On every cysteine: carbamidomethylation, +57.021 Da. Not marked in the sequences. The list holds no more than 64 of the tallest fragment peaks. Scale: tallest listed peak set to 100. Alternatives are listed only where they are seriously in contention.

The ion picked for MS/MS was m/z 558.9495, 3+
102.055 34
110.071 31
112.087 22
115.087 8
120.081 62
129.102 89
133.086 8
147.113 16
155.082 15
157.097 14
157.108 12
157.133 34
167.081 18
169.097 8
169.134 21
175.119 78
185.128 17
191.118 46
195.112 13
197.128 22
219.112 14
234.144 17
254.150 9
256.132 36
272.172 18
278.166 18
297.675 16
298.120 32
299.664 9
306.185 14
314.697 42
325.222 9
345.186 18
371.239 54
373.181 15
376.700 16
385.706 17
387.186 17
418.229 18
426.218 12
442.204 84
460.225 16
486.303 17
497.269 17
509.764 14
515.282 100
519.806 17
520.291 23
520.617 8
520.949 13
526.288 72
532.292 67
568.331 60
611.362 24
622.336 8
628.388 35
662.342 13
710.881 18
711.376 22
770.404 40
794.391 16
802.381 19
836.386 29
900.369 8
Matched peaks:
- y1, 175.119
- y5, 628.388
- y5++, 314.697
- y6++, 371.239
- y9++, 519.806
- y10++, 568.331
- b3, 373.181
- y1-H2O, 157.108
- y5-NH3, 611.362
- y5-NH3++, 306.185
- y13-H3PO4++, 710.881
- b4-H3PO4, 442.204
- b8-H3PO4, 836.386
- a3, 345.186
- prec-H3PO4+++, 526.288
- imm E, 102.055
- imm R-NH3, 112.087
- y13-H3PO4++ iso1, 711.376
Best hit: RSES(ph)PPAELPSLRR
P(correct): 0.98
Intensity explained: 38%
Backbone bonds with an ion: 6 of 13
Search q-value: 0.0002
Protein match: E3 ubiquitin-protein ligase TRIP12 (TRIP12, Q14669)
Protein positions: 309-322
Order not shown by the fragments: R1-E3, P6-E8, P10-R13

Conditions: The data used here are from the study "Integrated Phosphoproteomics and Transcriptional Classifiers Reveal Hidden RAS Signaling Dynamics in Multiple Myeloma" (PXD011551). Taxon: Homo sapiens. Recorded for this sample: health: multiple myeloma; strain: AMO-1; extract: phosphopeptide enrichment (Fe3+-IMAC). Digestion: trypsin. The measurements used Q Exactive Plus as the mass spectrometer and HCD for fragmentation.